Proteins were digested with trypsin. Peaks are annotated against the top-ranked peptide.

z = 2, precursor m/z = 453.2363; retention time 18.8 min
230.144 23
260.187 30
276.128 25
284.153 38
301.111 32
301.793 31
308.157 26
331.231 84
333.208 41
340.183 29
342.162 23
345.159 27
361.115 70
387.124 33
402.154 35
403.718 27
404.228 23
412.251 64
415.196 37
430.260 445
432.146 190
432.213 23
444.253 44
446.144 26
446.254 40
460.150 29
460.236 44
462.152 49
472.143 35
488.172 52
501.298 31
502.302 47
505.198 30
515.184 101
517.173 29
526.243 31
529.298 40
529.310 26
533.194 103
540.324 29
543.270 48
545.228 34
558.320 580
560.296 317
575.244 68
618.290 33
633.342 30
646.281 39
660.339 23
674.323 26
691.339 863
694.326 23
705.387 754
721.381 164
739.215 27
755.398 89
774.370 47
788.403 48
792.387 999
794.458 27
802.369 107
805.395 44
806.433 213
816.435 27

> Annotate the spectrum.
y3 +AIK = 331.23 | y4 +D = 446.25 | y5 +N = 560.30 | y6 +M = 691.34 | y7 +T = 792.39 | b5 = 575.24 | b6 +A = 646.28 | y5-NH3 = 543.27 | y7-H2O = 774.37 | a6 = 618.29 | NDA internal = 301.11 | MND internal = 361.12

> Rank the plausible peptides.
LTMNDAIK (0.99)

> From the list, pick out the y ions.
y3, y4, y5, y6 and y7.

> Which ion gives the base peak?
Ion: y7. m/z: 792.387. Corresponds to the last 7 residues (TMNDAIK), charge 1+.